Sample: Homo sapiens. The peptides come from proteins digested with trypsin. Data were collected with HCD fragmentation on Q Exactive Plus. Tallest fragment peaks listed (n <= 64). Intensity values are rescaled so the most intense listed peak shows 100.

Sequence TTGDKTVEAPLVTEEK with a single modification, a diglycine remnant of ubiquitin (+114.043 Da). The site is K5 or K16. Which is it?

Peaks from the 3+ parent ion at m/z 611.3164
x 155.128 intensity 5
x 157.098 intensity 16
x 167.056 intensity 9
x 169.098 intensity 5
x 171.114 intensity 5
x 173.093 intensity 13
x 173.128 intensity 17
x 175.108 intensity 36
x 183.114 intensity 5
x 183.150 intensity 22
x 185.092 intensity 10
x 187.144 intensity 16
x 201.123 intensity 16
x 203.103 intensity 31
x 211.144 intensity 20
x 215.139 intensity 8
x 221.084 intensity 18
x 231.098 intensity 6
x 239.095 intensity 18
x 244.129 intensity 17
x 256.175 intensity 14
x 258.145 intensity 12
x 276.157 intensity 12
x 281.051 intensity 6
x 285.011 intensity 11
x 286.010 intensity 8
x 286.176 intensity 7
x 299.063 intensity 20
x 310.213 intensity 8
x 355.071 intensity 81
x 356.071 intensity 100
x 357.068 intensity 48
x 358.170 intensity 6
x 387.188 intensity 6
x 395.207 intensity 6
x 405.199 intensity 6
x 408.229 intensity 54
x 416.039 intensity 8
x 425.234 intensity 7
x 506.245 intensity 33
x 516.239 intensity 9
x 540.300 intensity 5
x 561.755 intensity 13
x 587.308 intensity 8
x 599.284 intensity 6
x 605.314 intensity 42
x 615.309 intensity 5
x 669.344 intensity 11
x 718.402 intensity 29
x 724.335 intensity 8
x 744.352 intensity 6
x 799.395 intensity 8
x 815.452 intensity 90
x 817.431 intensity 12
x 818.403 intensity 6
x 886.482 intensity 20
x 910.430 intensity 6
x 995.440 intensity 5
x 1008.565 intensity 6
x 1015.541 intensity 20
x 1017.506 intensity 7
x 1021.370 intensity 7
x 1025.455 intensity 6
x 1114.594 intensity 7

K5 bears the modification, and the peptide is TTGDK[+114.0429]TVEAPLVTEEK. Ion evidence (y7^2 at 408.229, y4 at 506.245 and y7 at 815.452) fits K5, not K16.

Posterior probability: 99%
Annotation: y2 = 276.16; y3 = 405.20; y4 = 506.25; y5 = 605.31; y6 = 718.40; y7 = 815.45; y7^2 = 408.23; y8 = 886.48; y9 = 1015.54; y10 = 1114.59; b2 = 203.10; y2-H2O = 258.15; y3-H2O = 387.19; y5-H2O = 587.31; b2-H2O = 185.09; b5-H2O = 599.28; b7-H2O = 799.40; a2 = 175.11; internal-PLV = 310.21; internal-TGDK[+114.0429] = 516.24; internal-PLVTE = 540.30; internal-PLVTEE = 669.34